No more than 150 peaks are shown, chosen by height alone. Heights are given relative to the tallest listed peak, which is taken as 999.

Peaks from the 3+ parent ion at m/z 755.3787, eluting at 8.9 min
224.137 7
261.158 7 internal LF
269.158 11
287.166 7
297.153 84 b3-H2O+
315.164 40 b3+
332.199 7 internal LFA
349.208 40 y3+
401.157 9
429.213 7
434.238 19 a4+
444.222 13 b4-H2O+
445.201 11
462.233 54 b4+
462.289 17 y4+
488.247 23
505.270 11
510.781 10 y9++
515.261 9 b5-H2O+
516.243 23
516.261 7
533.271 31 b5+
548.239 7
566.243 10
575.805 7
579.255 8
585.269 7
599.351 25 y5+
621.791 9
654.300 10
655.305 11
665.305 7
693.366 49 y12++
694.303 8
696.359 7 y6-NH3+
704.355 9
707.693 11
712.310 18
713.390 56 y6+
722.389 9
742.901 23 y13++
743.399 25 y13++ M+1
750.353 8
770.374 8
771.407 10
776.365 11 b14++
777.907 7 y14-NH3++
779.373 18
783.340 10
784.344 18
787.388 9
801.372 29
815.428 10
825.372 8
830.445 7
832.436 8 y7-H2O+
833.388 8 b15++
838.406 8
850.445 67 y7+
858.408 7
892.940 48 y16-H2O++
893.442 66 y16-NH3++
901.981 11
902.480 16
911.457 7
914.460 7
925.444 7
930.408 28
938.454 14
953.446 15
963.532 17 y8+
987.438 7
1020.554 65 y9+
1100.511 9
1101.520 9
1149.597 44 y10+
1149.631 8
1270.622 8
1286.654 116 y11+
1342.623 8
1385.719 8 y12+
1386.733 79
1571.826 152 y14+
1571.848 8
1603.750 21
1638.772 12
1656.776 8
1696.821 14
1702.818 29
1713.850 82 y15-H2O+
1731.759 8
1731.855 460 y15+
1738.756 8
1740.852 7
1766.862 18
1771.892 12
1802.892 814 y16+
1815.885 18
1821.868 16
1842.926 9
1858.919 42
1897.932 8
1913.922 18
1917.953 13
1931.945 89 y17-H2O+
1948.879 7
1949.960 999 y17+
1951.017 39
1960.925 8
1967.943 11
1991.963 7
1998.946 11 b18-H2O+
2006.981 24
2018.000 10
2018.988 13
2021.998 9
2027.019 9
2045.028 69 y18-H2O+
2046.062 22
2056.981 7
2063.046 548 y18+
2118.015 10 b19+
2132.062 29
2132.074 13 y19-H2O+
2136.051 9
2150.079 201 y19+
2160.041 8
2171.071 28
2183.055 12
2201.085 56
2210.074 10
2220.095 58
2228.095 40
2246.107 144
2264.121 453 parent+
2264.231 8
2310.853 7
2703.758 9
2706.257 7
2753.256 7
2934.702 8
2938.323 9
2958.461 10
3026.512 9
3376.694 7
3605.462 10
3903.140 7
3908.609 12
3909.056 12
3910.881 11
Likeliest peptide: [+57.0215]-GSLFAC[+57.0215]SVVHEGLHNHLTTK (confidence 50%) / something else (confidence 50%)

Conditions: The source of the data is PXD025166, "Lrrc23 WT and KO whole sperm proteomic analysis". The sample derives from Mus musculus. The study asks how loss of LRRC23, a protein needed to stabilise the sperm axoneme, changes the sperm proteome. Whole sperm from Lrrc23 wild-type and knockout mice were compared by label-free proteomics, one run per genotype. Experimental condition: material: sperm; genotype: Lrrc23 knockout; extract: urea lysate, trypsin digest. Proteolysis: trypsin. The instrument in this experiment was timsTOF Pro.